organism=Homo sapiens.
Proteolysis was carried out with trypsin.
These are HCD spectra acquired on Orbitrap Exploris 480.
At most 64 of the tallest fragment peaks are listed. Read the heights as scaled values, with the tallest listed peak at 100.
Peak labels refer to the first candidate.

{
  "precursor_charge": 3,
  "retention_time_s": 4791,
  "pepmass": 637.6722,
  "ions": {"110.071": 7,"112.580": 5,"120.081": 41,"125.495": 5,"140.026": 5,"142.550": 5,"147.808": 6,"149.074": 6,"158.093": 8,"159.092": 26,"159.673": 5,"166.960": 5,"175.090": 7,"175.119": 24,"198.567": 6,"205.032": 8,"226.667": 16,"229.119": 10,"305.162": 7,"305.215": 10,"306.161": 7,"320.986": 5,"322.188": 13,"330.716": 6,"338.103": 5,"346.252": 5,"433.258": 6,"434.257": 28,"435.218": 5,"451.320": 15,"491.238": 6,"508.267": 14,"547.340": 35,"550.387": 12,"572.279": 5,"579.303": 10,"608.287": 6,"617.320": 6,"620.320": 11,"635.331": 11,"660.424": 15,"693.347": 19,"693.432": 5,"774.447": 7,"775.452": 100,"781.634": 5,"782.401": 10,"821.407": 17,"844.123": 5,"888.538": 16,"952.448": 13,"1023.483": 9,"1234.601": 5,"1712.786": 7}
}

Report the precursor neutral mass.
Applying (m/z − 1.00728) × 3 yields 1909.995 Da.

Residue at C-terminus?
R, arginine.

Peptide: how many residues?
13 residues long.

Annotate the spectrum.
ion	m/z
imm(F)	120.081
y1-NH3+	158.093
imm(W)	159.092
y1+	175.119
int. LD	229.119
y2-NH3+	305.162
tag ion	305.215
y2+	322.188
b1+	434.257
y3-NH3+	491.238
y3+	508.267
b2+	547.340
y4+	579.303
b3+	660.424
y5+	693.347
b4+	775.452
y6+	821.407
b5+	888.538
y7+	952.448
y8+	1023.483

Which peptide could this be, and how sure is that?
[TMTpro]-ELLDLAMQNAWFR (confident)

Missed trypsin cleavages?
None.

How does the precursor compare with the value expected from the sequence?
m/z (calc) = 637.6754; error = -5.1 ppm.